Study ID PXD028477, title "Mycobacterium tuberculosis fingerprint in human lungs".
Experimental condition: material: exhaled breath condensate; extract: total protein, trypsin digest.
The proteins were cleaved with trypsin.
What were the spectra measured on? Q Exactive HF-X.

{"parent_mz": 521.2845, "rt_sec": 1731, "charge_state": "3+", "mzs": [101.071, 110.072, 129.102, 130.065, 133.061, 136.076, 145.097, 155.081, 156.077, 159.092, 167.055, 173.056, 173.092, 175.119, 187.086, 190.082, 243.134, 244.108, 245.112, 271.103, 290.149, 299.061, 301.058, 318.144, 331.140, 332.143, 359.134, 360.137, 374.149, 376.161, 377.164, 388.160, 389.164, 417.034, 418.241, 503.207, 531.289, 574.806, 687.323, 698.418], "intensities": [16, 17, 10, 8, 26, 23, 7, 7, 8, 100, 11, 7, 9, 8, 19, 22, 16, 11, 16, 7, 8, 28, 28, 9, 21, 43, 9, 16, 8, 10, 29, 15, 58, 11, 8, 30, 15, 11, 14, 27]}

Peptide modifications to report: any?
Negative.

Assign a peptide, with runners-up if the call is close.
ATQLSPEHPVLVDR (confident)

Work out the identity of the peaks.
101.071 is Q immonium | 110.072 is H immonium | 145.097 is a2 | 155.081 is b2-H2O | 173.092 is b2 | 175.119 is y1 | 290.149 is y2 | 418.241 is y7²⁺ | 531.289 is y9²⁺ | 574.806 is y10²⁺ | 698.418 is y6

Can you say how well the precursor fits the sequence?
Theoretical m/z 521.2826; mass error +3.6 ppm.

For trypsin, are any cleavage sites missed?
There are none.

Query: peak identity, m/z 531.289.
m/z 531.289: y9²⁺, the last 9 residues (PEHPVLVDR), charge 2+.